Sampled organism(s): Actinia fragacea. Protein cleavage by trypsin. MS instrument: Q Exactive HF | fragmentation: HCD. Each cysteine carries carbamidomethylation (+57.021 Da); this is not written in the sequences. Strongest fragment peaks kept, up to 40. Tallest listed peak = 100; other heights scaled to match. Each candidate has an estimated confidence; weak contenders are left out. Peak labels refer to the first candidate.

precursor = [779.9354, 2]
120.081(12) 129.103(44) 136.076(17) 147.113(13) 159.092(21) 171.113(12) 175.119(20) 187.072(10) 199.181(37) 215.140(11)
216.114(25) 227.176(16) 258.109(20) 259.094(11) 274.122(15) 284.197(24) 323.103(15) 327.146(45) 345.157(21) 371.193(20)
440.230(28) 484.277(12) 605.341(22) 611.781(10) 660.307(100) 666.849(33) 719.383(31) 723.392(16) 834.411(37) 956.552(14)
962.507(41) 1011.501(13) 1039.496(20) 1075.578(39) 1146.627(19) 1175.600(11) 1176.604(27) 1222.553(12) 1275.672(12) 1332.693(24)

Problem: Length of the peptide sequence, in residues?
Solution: 14 residues long.

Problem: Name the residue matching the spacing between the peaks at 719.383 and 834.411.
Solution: The difference is 115.028, which corresponds to aspartate (D), residue mass 115.027.

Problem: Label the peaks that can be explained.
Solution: y1 at 175.119; y5 at 605.341; y6 at 719.383; y7 at 834.411; y8 at 962.507; y10 at 1146.627; y11 at 1275.672; y12 at 1332.693; y12++ at 666.849; y13++ at 723.392; b2 at 227.176; b3 at 284.197; b5 at 484.277; a2 at 199.181; int(LG) at 171.113; int(GE) at 187.072; int(GEA) at 258.109; int(LGEA) at 371.193; immonium Y at 136.076

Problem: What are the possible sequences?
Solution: LLGEALKDNPGYLR, very high

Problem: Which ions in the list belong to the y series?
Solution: y1, y5, y6, y7, y8, y10, y11, y12 and y13.